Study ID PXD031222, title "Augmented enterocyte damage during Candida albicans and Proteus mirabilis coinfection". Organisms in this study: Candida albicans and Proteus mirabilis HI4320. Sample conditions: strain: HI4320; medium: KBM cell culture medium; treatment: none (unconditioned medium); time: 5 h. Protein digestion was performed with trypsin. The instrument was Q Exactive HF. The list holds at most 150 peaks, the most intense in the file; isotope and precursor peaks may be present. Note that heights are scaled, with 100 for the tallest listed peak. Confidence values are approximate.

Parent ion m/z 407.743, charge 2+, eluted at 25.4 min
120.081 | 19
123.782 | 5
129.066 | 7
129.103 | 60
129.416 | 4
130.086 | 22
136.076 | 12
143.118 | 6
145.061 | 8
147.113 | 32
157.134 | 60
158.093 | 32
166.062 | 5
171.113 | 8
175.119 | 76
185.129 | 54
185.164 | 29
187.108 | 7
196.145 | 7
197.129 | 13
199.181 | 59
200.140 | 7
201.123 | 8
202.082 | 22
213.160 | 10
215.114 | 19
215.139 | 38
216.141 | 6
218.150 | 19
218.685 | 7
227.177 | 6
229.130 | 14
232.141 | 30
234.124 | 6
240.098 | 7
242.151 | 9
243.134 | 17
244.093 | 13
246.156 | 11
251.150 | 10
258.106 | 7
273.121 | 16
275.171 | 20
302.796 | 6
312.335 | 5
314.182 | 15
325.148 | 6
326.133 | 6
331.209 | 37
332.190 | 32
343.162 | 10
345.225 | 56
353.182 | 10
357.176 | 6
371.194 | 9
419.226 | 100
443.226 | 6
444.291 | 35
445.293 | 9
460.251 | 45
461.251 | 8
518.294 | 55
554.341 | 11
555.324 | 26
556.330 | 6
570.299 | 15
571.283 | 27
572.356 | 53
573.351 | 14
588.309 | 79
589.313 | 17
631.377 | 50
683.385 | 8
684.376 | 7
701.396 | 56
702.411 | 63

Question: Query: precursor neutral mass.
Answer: 813.471 Da; that is (m/z − 1.00728) times 2.

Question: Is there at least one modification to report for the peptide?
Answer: No.

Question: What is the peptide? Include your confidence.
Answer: LEQLVGR
Match probability: 99%
Competing matches: -

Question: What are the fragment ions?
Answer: 175.119: y1 | 701.396: y6 | 572.356: y5 | 215.139: a2 | 331.209: y3 | 444.291: y4 | 158.093: y1-NH3 | 232.141: y2 | 555.324: y5-NH3 | 215.114: y2-NH3 | 243.134: b2 | 314.182: y3-NH3 | 353.182: b3-H2O | 445.293: y4 isotope | 371.194: b3 | 683.385: y6-H2O | 216.141: a2 isotope | 556.330: y5-NH3 isotope
Further peaks fit a co-eluting peptide: IALVSGGAK, 2+, precursor 408.25. Ions: 147.113: y1 | 185.129: b2 | 218.150: y2 | 275.171: y3 | 332.190: y4 | 419.226: y5 | 518.294: y6 | 631.377: y7 | 702.411: y8